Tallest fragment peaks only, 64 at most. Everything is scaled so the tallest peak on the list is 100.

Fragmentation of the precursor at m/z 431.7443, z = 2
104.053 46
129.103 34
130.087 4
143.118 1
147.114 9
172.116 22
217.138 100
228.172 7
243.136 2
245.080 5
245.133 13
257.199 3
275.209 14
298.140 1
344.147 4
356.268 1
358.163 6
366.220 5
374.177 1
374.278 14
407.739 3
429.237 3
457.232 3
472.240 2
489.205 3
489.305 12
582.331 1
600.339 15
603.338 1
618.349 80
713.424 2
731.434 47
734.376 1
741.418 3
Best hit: MIEDVKK
Reliability: probable
Modifications: none; Chemical formula: C37H67N9O12S; Precursor error: +12.8 ppm; Matched intensity: 92%; Backbone bonds with an ion: 6 of 6; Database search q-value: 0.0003; Observed mass: 861.474 Da
Peak annotations: 104.053 = imm M, 129.103 = y1-H2O+, 130.087 = y1-NH3+, 147.114 = y1+, 217.138 = a2+, 228.172 = int VK, 243.136 = int IE, 245.080 = int ED, 245.133 = b2+, 257.199 = y2-H2O+, 275.209 = y2+, 344.147 = int EDV, 356.268 = y3-H2O+, 358.163 = int IED, 366.220 = y6++, 374.177 = b3+, 374.278 = y3+, 457.232 = int IEDV, 472.240 = int EDVK, 489.205 = b4+, 489.305 = y4+, 600.339 = y5-H2O+, 618.349 = y5+, 713.424 = y6-H2O+, 731.434 = y6+

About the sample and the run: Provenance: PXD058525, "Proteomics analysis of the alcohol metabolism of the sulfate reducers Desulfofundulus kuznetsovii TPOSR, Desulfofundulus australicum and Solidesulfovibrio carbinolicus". Sample details: material: cells; genotype: wild type; treatment: electron donor: ethanol; dose: 20 mM; medium: sulfate basal medium with cobalt and vitamin B12; time: mid-exponential phase. Peptides were produced with trypsin as the protease. Measured on Orbitrap Exploris 480 (HCD).